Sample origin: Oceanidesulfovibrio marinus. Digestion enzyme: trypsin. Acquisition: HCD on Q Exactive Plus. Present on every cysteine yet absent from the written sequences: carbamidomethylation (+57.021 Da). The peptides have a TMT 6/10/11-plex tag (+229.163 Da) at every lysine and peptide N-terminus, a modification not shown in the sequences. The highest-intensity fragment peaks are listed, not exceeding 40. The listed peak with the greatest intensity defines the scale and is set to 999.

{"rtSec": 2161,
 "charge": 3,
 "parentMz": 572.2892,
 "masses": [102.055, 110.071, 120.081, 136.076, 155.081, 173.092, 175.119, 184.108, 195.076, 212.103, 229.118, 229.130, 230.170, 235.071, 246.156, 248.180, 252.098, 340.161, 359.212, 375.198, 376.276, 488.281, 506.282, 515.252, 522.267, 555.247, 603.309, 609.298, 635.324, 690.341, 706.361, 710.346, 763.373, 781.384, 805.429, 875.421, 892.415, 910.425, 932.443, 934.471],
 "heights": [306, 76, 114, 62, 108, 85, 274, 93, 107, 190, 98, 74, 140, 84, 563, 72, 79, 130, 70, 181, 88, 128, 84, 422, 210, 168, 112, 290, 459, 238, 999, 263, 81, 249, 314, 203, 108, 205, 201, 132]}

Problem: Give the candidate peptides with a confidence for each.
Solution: EFEAVEATSFEAR
Assignment confidence: confident, 99%
Other possibilities: nothing close

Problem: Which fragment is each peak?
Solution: 706.361 = b4 | 246.156 = y2 | 635.324 = b3 | 805.429 = b5 | 102.055 = E immonium | 609.298 = y5 | 175.119 = y1 | 710.346 = y6 | 781.384 = y7 | 522.267 = y4 | 910.425 = y8 | 375.198 = y3 | 230.170 = intact tag | 934.471 = b6 | 120.081 = F immonium | 155.081 = internal-AT-H2O | 892.415 = y8-H2O | 229.118 = internal-VE | 173.092 = internal-AT | 506.282 = b2 | 763.373 = y7-H2O | 229.130 = y2-NH3 | 359.212 = b1

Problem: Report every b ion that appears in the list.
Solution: b1, b2, b3, b4, b5 and b6.